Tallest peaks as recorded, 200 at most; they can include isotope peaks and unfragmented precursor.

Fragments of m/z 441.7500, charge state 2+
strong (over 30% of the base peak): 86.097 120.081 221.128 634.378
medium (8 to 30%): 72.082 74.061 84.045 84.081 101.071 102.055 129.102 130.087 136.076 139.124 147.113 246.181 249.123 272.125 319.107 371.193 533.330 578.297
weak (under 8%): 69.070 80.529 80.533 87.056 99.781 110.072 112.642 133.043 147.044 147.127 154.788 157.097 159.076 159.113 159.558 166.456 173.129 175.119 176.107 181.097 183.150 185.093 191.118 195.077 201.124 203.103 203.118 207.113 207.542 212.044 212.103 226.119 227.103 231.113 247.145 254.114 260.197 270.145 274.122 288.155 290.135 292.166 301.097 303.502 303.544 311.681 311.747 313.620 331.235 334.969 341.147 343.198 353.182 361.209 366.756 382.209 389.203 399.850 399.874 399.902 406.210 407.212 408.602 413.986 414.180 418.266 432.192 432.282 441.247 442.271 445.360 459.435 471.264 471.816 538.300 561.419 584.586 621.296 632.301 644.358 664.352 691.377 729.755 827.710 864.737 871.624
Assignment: TFTTSVVK
Estimated confidence: near certain, 99%
Close rivals: none in contention
Precursor error: -0.4 ppm; Matched intensity: 55%; Bonds covered: 5 of 7; Source protein: C2 domain-containing protein (A0A5K4F3F5); Protein positions: 334-341
Assigned peaks: y1 +K = 147.113; y2 +V = 246.181; y4 +SV = 432.282; y5 +T = 533.330; y6 +T = 634.378; b2 +TF = 249.123; y1-H2O = 129.102; y1-NH3 = 130.087; b2-H2O = 231.113; a1 = 74.061; a2 = 221.128; TT-H2O internal = 185.093; TT internal = 203.103; TSV-H2O internal = 270.145; TTS-H2O internal = 272.125; TSV internal = 288.155; TTS internal = 290.135; TTSV internal = 389.203; immonium V = 72.082; immonium K-NH3 = 84.081; immonium F = 120.081

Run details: This one is from Schistosoma mansoni. Conditions of this sample: material: esophageal fragment; time: adult, 45 days after mouse infection. Proteins were cut into peptides with trypsin.